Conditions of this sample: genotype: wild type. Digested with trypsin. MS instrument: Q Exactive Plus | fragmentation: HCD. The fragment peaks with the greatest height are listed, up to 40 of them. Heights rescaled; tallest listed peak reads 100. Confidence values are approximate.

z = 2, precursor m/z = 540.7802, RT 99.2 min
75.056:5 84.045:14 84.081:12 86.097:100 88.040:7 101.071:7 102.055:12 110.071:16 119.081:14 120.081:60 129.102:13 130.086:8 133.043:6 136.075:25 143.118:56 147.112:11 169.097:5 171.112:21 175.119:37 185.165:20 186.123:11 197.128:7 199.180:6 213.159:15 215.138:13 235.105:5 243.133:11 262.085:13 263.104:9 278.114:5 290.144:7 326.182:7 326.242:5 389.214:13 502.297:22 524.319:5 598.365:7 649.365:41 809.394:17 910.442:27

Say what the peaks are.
{"y1": 175.119, "y2": 290.144, "y3": 389.214, "y4": 502.297, "y5": 649.365, "y6": 809.394, "y7": 910.442, "b2": 171.112, "a2": 143.118, "int LV-CO": 185.165, "int IT-H2O": 197.128, "int LV": 213.159, "int IT": 215.138, "int TC[Carbamidomethyl]": 262.085, "Imm-L/I": 86.097, "Imm-D": 88.040, "Imm-F": 120.081, "Imm-C(cam)": 133.043}

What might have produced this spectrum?
GITC[Carbamidomethyl]FLVDR (almost certain)

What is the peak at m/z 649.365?
At m/z 649.365 the ion is y5, which denotes the last 5 residues (FLVDR), charge 1+.